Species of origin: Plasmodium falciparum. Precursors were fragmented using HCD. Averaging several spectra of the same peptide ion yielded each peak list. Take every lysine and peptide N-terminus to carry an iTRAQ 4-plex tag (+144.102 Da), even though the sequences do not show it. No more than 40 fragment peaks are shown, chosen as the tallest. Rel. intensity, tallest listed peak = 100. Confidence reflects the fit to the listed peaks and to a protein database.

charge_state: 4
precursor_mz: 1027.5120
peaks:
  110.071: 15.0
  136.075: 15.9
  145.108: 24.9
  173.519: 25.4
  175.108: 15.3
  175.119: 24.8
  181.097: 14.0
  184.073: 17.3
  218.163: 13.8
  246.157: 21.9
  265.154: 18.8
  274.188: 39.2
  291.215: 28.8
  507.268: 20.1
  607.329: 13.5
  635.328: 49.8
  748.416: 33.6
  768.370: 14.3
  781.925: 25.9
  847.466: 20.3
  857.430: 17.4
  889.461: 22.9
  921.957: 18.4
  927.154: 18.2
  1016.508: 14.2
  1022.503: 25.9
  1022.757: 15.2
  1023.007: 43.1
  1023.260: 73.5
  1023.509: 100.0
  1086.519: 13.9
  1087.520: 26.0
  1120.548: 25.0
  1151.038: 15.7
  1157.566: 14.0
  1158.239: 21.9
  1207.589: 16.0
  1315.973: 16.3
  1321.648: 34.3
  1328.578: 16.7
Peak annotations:
m/z 175.119: y1 +R
m/z 274.188: y2 +V
m/z 768.370: y6
m/z 1328.578: y11
m/z 857.430: y13 2+ +KL
m/z 921.957: y14 2+ +E
m/z 1086.519: y17 2+ +EAE
m/z 1151.038: y18 2+ +E
m/z 1207.589: y19 2+ +L
m/z 1087.520: y25 3+
m/z 1120.548: y26 3+ +V
m/z 1158.239: y27 3+ +I
m/z 246.157: b1 +T
m/z 507.268: b3 +FN
m/z 635.328: b4 +Q
m/z 748.416: b5 +I
m/z 781.925: b11 2+
m/z 889.461: b19 3+
m/z 927.154: b20 3+ +L
m/z 1157.566: b26 3+
m/z 218.163: a1
m/z 607.329: a4
m/z 1023.007: precursor-H2O 4+
m/z 1023.260: precursor-NH3 4+
m/z 145.108: tag ion
m/z 1023.509: precursor-NH3 4+ M+1
Top hit: TFNQIVAENEKMLEEAEEKLSETNEMFSEVR
Match probability: 99%
Theoretical neutral mass: 4106.0189 Da
Share of listed intensity explained: 72%
Order not shown by the fragments: F2-N3, A7-K11, E15-E17, S21-E25, F27-E29